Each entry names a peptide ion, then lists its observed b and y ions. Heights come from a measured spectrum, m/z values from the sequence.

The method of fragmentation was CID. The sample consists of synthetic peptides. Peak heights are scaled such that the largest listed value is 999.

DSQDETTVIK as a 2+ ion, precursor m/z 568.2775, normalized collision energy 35
203.066[52] "b2"
260.197[272] "y2"
331.125[65] "b3"
359.265[130] "y3"
446.152[117] "b4"
460.313[260] "y4"
467.248[986] "y8++"
510.764[117] "y9++"
561.361[363] "y5"
575.194[39] "b5"
676.242[91] "b6"
690.403[298] "y6"
777.290[52] "b7"
805.430[999] "y7"
876.358[182] "b8"
933.489[169] "y8"
989.442[441] "b9"

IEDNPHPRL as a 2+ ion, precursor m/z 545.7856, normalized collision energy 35
243.134[150] "b2"
261.661[100] "y4++"
288.203[50] "y2"
310.187[90] "y5++"
358.161[130] "b3"
367.209[110] "y6++"
385.256[999] "y3"
424.722[480] "y7++"
472.204[210] "b4"
480.238[360] "b8++"
489.244[529] "y8++"
522.315[130] "y4"
569.257[20] "b5"
619.367[659] "y5"
706.315[519] "b6"
733.410[170] "y6"
803.368[20] "b7"
848.437[320] "y7"
977.480[30] "y8"

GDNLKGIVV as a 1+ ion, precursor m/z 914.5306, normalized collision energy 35
287.099[20] "b3"
400.183[120] "b4"
515.355[70] "y5"
528.278[70] "b5"
585.299[70] "b6"
628.439[20] "y6"
698.383[849] "b7"
742.482[130] "y7"
797.452[999] "b8"

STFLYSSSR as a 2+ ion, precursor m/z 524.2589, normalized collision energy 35
175.119[30] "y1"
189.087[90] "b2"
262.151[80] "y2"
300.143[20] "y5++"
336.155[200] "b3"
349.183[160] "y3"
430.219[430] "y7++"
436.215[519] "y4"
449.239[529] "b4"
480.743[20] "y8++"
599.278[999] "y5"
612.303[300] "b5"
699.335[80] "b6"
712.362[360] "y6"
786.367[70] "b7"
859.431[509] "y7"
873.399[20] "b8"

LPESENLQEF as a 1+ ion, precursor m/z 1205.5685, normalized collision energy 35
423.187[50] "y3"
427.219[20] "b4"
536.271[20] "y4"
556.261[130] "b5"
650.314[60] "y5"
670.304[440] "b6"
779.357[60] "y6"
783.388[500] "b7"
866.389[110] "y7"
911.447[579] "b8"
995.432[70] "y8"
1040.490[999] "b9"
1092.484[180] "y9"

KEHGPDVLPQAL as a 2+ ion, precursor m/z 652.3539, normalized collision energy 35
258.145[30] "b2"
331.198[10] "y3"
395.204[50] "b3"
428.250[559] "y4"
452.225[30] "b4"
487.259[20] "b9++"
523.785[20] "y10++"
541.334[150] "y5"
549.278[20] "b5"
551.288[420] "b10++"
586.807[999] "b11++"
588.306[30] "y11++"
640.403[40] "y6"
664.305[60] "b6"
755.430[10] "y7"
763.373[150] "b7"
852.483[30] "y8"
876.457[829] "b8"
909.504[60] "y9"
973.510[30] "b9"
1046.563[80] "y10"
1101.569[20] "b10"
1172.606[10] "b11"

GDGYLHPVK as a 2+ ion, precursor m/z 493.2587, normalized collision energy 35
147.113[40] "y1"
173.056[30] "b2"
230.077[20] "b3"
246.181[20] "y2"
297.192[20] "y5++"
343.234[559] "y3"
378.724[30] "y6++"
393.140[60] "b4"
407.235[999] "y7++"
464.748[100] "y8++"
480.293[330] "y4"
506.225[50] "b5"
593.377[390] "y5"
643.283[450] "b6"
740.336[40] "b7"
756.440[60] "y6"
813.462[130] "y7"
839.405[170] "b8"

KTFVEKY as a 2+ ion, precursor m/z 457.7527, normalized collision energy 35
182.081[389] "y1"
230.150[83] "b2"
310.176[250] "y2"
367.216[55] "b6++"
439.219[194] "y3"
476.287[83] "b4"
538.287[111] "y4"
605.329[416] "b5"
685.356[500] "y5"
733.424[583] "b6"
786.403[999] "y6"

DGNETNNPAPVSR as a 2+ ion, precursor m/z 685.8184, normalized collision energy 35
262.151[120] "y2"
287.099[20] "b3"
361.219[10] "y3"
416.141[60] "b4"
458.272[999] "y4"
517.189[50] "b5"
529.309[70] "y5"
542.773[20] "y10++"
599.794[80] "y11++"
626.362[799] "y6"
628.305[50] "y12++"
631.232[60] "b6"
740.405[210] "y7"
745.275[150] "b7"
842.328[20] "b8"
854.448[150] "y8"
913.365[250] "b9"
955.496[180] "y9"
1084.538[40] "y10"
1109.486[110] "b11"
1196.518[40] "b12"